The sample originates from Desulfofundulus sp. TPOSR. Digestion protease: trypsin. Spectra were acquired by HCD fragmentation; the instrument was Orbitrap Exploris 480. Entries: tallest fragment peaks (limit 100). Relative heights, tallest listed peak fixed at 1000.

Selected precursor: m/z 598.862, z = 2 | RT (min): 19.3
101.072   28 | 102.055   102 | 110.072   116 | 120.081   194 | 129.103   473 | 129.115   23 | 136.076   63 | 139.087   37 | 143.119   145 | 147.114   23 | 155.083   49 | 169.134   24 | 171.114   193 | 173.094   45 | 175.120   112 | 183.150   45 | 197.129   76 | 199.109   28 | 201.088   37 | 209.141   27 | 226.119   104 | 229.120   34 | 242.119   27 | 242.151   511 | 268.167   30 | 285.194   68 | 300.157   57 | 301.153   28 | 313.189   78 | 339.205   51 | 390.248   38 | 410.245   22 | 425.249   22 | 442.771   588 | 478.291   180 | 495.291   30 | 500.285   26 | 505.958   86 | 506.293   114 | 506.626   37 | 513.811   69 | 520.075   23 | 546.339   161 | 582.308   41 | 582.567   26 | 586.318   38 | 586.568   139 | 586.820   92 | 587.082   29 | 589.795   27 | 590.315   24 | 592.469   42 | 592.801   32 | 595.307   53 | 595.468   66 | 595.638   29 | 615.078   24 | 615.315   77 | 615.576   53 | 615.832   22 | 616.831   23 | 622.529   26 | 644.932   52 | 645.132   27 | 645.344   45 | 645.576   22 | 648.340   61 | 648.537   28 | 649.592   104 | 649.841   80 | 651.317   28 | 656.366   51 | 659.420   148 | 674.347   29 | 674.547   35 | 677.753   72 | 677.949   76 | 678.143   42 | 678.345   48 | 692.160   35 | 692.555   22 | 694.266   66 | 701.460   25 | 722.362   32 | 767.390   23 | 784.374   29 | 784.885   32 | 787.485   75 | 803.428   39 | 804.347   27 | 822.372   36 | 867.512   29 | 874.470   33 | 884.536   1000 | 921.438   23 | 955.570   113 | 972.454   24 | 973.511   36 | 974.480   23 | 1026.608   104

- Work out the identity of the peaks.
  - 175.120: y1
- 390.248: y3
- 546.339: y5
- 659.420: y6
- 787.485: y7
- 884.536: y8
- 442.771: y8²⁺
- 955.570: y9
- 478.291: y9²⁺
- 1026.608: y10
- 513.811: y10²⁺
- 171.114: b2
- 242.151: b3
- 313.189: b4
- 410.245: b5
- 867.512: y8-NH3
- 143.119: a2
- 285.194: a4
- 226.119: int PQ
- 339.205: int PQI
- 101.072: imm Q
- 129.115: imm R

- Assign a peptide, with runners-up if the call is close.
  GLAAPQIGVSKR, probability 99%

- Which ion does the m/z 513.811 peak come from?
  Identity of m/z 513.811: y10²⁺ - the last 10 residues (AAPQIGVSKR), charge 2+.